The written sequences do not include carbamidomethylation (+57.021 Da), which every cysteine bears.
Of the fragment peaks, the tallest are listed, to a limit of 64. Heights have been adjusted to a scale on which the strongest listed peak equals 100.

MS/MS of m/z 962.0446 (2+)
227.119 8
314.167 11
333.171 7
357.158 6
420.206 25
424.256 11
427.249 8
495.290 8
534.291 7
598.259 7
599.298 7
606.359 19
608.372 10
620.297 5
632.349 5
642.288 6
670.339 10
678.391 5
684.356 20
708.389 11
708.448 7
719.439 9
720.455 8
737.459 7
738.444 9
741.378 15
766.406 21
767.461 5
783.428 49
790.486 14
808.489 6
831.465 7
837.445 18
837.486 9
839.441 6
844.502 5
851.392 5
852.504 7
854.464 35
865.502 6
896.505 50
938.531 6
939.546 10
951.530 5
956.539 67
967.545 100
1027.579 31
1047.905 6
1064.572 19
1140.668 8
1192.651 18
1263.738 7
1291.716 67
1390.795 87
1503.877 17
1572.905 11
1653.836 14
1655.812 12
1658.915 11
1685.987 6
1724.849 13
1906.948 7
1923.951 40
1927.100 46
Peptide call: LLAEQEVLAPQVVLSLGGS (confident, 99%)
Share of listed intensity explained: 56%
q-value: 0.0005
Source protein: Lysosomal alpha-mannosidase (Man2b1, O09159)
Residues: 859-877
Termini: one end was not made by the enzyme
Residues the ladder does not order: L1-E4, Q5-E6, P10-Q11, L16-S19
Fragment annotation: 333.171 (y4) | 420.206 (y5) | 424.256 (int PQVV) | 427.249 (b4) | 684.356 (b6) | 766.406 (b7-NH3) | 783.428 (b7) | 896.505 (b8) | 938.531 (y10-H2O) | 939.546 (a9) | 956.539 (y10) | 967.545 (b9) | 1027.579 (y11) | 1140.668 (y12) | 1192.651 (b11) | 1291.716 (b12) | 1390.795 (b13) | 1503.877 (b14) | 1572.905 (b15-H2O) | 1685.987 (b16-H2O)

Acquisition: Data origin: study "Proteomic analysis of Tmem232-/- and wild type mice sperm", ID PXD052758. The material is from Mus musculus. Conditions of this sample: material: sperm from caudal epididymis; time: 8 weeks old; multiplexed genotypes: Tmem232 knockout and wild type. The peptides result from digestion with trypsin. Source instrument: timsTOF Pro. Where isotope peaks gave a fragment's charge, it was converted to its singly charged m/z.